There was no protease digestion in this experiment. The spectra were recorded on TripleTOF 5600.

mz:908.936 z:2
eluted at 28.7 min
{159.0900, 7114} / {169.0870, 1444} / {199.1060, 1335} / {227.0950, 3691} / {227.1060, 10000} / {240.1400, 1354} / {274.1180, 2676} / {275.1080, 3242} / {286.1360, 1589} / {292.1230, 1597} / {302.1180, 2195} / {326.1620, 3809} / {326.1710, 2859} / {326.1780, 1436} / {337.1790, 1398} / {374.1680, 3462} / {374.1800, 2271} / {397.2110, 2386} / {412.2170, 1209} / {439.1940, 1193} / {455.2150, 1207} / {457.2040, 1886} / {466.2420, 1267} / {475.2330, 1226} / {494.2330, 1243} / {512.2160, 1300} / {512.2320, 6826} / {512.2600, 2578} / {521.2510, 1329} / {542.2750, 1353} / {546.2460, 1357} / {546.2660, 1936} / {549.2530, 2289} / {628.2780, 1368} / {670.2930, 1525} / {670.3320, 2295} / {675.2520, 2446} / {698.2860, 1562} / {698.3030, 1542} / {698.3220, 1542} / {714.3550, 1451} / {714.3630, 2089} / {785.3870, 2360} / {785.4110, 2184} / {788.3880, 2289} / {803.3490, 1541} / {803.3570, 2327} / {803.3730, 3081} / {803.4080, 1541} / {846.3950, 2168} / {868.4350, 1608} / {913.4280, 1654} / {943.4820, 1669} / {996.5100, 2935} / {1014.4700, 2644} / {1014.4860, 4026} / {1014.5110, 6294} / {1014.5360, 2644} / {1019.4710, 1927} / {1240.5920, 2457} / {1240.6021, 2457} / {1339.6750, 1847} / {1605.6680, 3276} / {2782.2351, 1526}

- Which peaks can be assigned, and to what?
  292.1230 -> y2 | 803.3570 -> y7 | 240.1400 -> b3 | 337.1790 -> b4 | 466.2420 -> b5 | 714.3550 -> b7 | 785.3870 -> b8 | 1014.4860 -> b10 | 1240.5920 -> b12 | 1339.6750 -> b13 | 274.1180 -> y2-H2O | 913.4280 -> y8-H2O | 1014.4700 -> y9-H2O | 868.4350 -> b9-H2O | 996.5100 -> b10-H2O | 286.1360 -> internal VAD | 326.1710 -> internal PEV | 374.1680 -> internal PEF | 397.2110 -> internal PEVA | 512.2320 -> internal PEVAD | 546.2660 -> internal PEFTA | 698.3220 -> internal PEVADW | 159.0900 -> imm. W

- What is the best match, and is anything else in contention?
  APAPEFTATQPEVADWS 0.99